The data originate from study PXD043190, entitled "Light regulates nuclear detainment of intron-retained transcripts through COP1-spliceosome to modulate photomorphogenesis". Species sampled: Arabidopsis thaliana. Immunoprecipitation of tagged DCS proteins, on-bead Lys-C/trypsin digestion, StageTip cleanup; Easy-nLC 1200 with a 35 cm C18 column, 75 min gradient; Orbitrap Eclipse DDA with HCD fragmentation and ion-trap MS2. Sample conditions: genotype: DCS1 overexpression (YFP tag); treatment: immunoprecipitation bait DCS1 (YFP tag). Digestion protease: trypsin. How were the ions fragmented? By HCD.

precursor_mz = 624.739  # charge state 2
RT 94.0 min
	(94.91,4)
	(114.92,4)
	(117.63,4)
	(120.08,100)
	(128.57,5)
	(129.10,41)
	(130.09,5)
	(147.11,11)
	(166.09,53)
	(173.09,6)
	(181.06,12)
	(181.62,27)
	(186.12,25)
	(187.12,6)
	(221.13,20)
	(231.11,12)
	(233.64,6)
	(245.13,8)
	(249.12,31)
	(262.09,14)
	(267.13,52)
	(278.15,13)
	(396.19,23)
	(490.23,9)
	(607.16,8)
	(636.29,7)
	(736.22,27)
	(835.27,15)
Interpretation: NM(ox)DDDEVFTF [0.99]
Calculated mass: 1247.4652 Da
Share of listed intensity explained: 59%
Bond coverage: 6 of 9
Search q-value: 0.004
Fragment assignments: 120.08: imm. F; 166.09: y1; 249.12: y2-H2O; 262.09: b2; 267.13: y2; 396.19: y3-H2O; 607.16: b5; 736.22: b6; 835.27: b7